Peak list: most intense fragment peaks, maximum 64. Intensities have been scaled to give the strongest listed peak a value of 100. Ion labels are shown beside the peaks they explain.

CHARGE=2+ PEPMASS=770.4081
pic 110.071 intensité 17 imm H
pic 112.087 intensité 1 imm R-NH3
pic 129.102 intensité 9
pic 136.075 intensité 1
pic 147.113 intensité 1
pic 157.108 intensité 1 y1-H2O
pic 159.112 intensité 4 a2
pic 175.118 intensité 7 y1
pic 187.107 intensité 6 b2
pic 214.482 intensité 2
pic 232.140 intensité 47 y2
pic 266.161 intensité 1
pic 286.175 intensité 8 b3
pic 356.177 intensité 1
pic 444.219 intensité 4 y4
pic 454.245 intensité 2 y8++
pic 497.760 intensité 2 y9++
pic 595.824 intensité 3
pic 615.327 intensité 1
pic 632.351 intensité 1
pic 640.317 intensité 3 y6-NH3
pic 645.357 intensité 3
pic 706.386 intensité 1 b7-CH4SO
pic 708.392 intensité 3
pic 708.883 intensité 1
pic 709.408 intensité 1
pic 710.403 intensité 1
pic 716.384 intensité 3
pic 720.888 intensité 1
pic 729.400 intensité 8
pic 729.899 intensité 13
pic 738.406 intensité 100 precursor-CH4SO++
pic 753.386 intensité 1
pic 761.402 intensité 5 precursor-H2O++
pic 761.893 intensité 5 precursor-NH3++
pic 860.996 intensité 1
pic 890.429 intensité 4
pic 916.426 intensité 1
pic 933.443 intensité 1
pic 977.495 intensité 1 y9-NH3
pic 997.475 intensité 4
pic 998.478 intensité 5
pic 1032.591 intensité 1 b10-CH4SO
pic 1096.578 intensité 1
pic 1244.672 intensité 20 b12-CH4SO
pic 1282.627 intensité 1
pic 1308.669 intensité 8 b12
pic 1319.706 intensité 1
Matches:
  SVVLM[Oxidation]SHLGRPDGR, very strong
Mods: oxidation on M5
Elemental formula: C64H110N22O20S
Calculated mass: 1538.7987 Da
Backbone bonds with an ion: 7 of 13
Species: Dreissena polymorpha
Measured neutral mass: 1538.802 Da

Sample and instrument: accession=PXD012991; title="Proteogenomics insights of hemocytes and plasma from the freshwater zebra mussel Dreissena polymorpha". Taxonomy: Dreissena polymorpha. Proteins were proteolysed with trypsin. These spectra were measured on Q Exactive.